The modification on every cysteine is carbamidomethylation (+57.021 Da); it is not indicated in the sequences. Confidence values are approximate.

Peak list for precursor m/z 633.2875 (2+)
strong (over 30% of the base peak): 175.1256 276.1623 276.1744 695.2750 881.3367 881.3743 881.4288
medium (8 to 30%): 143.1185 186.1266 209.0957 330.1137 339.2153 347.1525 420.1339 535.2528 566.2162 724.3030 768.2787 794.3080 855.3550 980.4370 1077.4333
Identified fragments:
276.16	y2
881.37	y8
695.28	y6
143.12	a2
535.25	y5
980.44	y9
Candidate peptides:
- GLDVSVCSGDTR | fairly high
Modified residues: only the fixed ones
Calculated mass: 1264.5718 Da
Mass error: -8.9 ppm
Explained intensity: 39%
Bond coverage: 5 of 11
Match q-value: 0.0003
Organism: Helicobacter pylori
Measured neutral mass: 1264.560 Da

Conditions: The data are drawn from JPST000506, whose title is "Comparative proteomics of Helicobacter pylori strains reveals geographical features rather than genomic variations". The study profiles the whole proteomes of 7 Helicobacter pylori strains by LC-MS/MS. It searches the data against a non-redundant tryptic peptide database built from 52 sequenced H. pylori genomes, so that strains without a sequenced genome can also be analysed. Strains are clustered by proteome profile and compared with genome-based clustering, and phosphorylation sites are identified. Digestion: trypsin.